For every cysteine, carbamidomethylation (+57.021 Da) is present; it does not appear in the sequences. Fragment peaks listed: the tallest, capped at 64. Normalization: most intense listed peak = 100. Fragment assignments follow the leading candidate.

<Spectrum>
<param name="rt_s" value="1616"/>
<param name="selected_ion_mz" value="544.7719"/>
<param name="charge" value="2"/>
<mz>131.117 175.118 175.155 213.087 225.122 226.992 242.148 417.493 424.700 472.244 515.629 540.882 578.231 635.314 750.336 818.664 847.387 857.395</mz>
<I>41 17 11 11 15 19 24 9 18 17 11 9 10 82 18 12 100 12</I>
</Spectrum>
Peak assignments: {"y1+": 175.118, "y4+": 472.244, "y5+": 635.314, "y6+": 750.336, "y7+": 847.387, "b2+": 242.148, "b2-NH3+": 225.122, "internal PD": 213.087}
Top candidate: IQPDYPAER (prob. 0.99)
Elemental formula: C48H73N13O16 | Monoisotopic mass: 1087.5298 Da | Bond coverage: 5 of 8 | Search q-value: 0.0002 | Protein: Histone deacetylase complex subunit SAP130 (SAP130, Q9H0E3) | Residues: 445-453 | Organism: Homo sapiens

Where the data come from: Sample source (organism): Homo sapiens. Conditions of this sample: treatment: bait: KAT6A-TIF2 fusion. The peptides come from proteins digested with trypsin. Instrument: Orbitrap Exploris 480 (fragmentation by HCD).